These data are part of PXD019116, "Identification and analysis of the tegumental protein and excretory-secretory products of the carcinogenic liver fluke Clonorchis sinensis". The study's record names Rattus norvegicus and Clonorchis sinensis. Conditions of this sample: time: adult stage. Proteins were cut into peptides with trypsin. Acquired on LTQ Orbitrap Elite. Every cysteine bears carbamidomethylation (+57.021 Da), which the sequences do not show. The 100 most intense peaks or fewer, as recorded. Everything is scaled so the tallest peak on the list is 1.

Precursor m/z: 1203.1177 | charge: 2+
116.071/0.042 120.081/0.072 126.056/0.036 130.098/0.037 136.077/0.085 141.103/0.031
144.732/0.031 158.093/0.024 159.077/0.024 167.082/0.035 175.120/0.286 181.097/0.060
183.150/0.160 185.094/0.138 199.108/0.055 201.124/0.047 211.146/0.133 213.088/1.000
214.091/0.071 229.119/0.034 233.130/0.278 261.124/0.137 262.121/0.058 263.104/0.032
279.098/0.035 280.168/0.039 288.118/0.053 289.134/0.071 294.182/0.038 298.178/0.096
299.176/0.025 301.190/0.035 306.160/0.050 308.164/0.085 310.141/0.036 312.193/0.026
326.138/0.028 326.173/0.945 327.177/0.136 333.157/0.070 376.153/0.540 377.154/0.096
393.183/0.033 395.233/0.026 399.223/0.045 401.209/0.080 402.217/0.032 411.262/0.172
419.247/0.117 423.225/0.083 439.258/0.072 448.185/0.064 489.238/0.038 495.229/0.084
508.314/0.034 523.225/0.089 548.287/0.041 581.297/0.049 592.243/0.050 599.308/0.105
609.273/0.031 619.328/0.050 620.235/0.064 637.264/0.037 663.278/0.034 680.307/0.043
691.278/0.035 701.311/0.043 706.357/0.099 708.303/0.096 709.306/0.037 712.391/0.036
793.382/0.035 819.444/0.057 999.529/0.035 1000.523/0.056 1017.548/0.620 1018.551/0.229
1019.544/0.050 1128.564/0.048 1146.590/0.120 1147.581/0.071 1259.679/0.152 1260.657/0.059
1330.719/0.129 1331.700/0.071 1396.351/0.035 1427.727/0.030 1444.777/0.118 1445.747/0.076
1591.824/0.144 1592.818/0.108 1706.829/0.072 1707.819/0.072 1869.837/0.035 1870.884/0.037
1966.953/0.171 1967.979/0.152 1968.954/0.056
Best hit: LPDLPYDFNALEPTISAEIMR - 99%
Monoisotopic mass: 2404.1984 Da | Error: +9.3 ppm | Backbone bonds with an ion: 15 of 20 | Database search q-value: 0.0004 | Precursor neutral mass: 2404.221 Da
Identified fragments:
120.08: immonium F
136.08: immonium Y
158.09: y1-NH3
159.08: SA internal
175.12: y1
181.10: PT-H2O internal
183.15: a2
185.09: PD-CO internal
199.11: PT internal
201.12: IS internal
211.15: b2
213.09: PD internal
214.09: PD internal iso1
229.12: DL internal
233.13: PY-CO internal
261.12: PY internal
262.12: FN internal
263.10: DF internal
279.10: YD internal
288.12: SAE internal
289.13: y2-NH3
294.18: PTI-H2O internal
298.18: a3
306.16: y2
308.16: b3-H2O
312.19: PTI internal
326.17: b3
327.18: b3 iso1
333.16: FNA internal
376.15: PYD internal
377.15: PYD internal iso1
399.22: PTIS internal
401.21: ISAE internal
402.22: y3-NH3
411.26: a4
419.25: y3
423.23: PDLP internal
439.26: b4
448.19: DFNA internal
489.24: DLPY internal
523.23: PYDF internal
548.29: y4
599.31: PTISAE internal
619.33: y5
637.26: PYDFN internal
706.36: y6
708.30: PYDFNA internal
709.31: PYDFNA internal iso1
819.44: y7
999.53: y9-H2O
1000.52: y9-NH3
1017.55: y9
1018.55: y9 iso1
1128.56: y10-H2O
1146.59: y10
1259.68: y11
1330.72: y12
1427.73: y13-NH3
1591.82: y14
1592.82: y14 iso1
1966.95: y17
1968.95: b18-H2O